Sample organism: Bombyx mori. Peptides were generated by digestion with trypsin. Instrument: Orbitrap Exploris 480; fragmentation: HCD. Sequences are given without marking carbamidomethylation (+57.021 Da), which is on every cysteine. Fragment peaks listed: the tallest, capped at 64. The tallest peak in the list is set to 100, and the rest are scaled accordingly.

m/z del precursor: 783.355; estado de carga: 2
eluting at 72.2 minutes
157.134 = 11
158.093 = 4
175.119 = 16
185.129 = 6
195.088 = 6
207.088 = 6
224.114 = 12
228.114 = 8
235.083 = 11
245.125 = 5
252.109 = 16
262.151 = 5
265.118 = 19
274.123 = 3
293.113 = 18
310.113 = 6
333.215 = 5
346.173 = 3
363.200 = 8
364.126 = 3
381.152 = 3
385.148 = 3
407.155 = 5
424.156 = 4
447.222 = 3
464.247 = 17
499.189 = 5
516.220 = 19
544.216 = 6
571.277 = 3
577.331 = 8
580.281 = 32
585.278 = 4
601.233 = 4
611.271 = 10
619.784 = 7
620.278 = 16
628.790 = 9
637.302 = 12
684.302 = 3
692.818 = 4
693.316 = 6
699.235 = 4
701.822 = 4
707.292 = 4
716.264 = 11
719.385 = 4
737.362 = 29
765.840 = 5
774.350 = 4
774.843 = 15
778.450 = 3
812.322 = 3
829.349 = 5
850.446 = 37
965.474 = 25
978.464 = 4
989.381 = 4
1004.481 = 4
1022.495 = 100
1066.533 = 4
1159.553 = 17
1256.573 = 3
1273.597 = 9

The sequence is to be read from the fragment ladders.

Precursor (2+) at m/z 783.355: neutral mass 1564.695 Da.

The y series goes from the C-terminus, and its starting value is water plus a proton (19.018):
y1 175.119: +156.101 = R
y2 262.151: +87.032 = S
y3 363.200: +101.049 = T
y4 464.247: +101.047 = T
y5 577.331: +113.084 = L/I
y6 737.362: +160.031 = C(+57.02)
y7 850.446: +113.084 = L/I
y8 965.474: +115.028 = D
y9 1022.495: +57.021 = G
y10 1159.553: +137.058 = H
y11 1273.597: +114.044 = N
Gap between the last y ion and the whole peptide (MH+): 292.11 = tentatively E + Y, order unknown

b ladder (N-terminus first), start = proton (1.007):
b2 293.113: +292.106 = tentatively E + Y, order unknown
b3 407.155: +114.042 = N
b4 544.216: +137.061 = H
b5 601.233: +57.017 = G
b6 716.264: +115.031 = D
b7 829.349: +113.085 = L/I
b8 989.381: +160.032 = C(+57.02)

Reading, N- to C-terminus: [292.106 Da]NHGDLCLTTSR (unresolved stretches are given as masses). Read L as L or I.

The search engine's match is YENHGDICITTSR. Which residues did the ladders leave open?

292.106 = YE (calculated 292.106)
Calculated mass 1564.694 Da; observed 1564.695 Da.

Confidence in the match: 99%
Annotation: y9 = 1022.495, y7 = 850.446, y10++ = 580.281, y6 = 737.362, y8 = 965.474, a2 = 265.118, a4 = 516.220, b2 = 293.113, y10 = 1159.553, y4 = 464.247, y1 = 175.119, int(NH) = 252.109, precursor-NH3++ = 774.843, y11++ = 637.302, int(NH-CO) = 224.114, b6 = 716.264, y11-NH3++ = 628.790, y11 = 1273.597, y5 = 577.331, y3 = 363.200, int(HG) = 195.088, y12-NH3++ = 693.316, b4 = 544.216, int(HGD) = 310.113, y2 = 262.151, b7 = 829.349, y2-NH3 = 245.125, b3 = 407.155, y9-H2O = 1004.481, y12++ = 701.822, b6-NH3 = 699.235, b8 = 989.381, int(NHGD) = 424.156, y1-NH3 = 158.093, precursor-H2O++ = 774.350, b5 = 601.233, y12-H2O++ = 692.818, int(IC) = 274.123, y4-NH3 = 447.222, y3-NH3 = 346.173, y10-H2O++ = 571.277, y11-NH3 = 1256.573, b7-NH3 = 812.322, int(ENH) = 381.152